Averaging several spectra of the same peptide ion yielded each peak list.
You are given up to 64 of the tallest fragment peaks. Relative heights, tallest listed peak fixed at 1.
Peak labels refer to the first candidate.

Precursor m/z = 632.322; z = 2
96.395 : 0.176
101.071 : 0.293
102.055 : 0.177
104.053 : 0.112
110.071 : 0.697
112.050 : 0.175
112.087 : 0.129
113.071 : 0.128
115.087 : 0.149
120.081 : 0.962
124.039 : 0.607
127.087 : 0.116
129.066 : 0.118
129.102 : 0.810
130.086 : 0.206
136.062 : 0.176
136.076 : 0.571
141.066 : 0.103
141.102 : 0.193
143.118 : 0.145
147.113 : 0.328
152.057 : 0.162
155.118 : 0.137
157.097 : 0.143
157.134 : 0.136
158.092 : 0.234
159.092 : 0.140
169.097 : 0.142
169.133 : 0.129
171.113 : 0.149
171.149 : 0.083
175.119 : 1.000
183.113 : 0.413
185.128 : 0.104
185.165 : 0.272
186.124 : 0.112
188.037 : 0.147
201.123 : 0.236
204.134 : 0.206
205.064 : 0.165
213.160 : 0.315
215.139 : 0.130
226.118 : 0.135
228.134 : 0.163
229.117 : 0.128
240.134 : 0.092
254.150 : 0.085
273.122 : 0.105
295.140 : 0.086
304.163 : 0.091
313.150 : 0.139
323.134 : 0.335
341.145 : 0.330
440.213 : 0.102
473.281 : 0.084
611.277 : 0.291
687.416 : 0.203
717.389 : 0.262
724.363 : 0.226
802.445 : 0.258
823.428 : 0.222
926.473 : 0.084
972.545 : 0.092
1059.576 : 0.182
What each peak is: 104.05: immonium M, 112.09: immonium R-NH3, 141.07: b2-CH4SO, 158.09: y1-NH3, 175.12: y1, 205.06: b2, 473.28: y4, 687.42: y6, 802.45: y7, 972.55: y9, 1059.58: y10
Proposed sequence: GM[+15.9949]SGLDTLNALR (very high, 99%)

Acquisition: The sample was obtained from Escherichia coli. Fragmentation was carried out by HCD.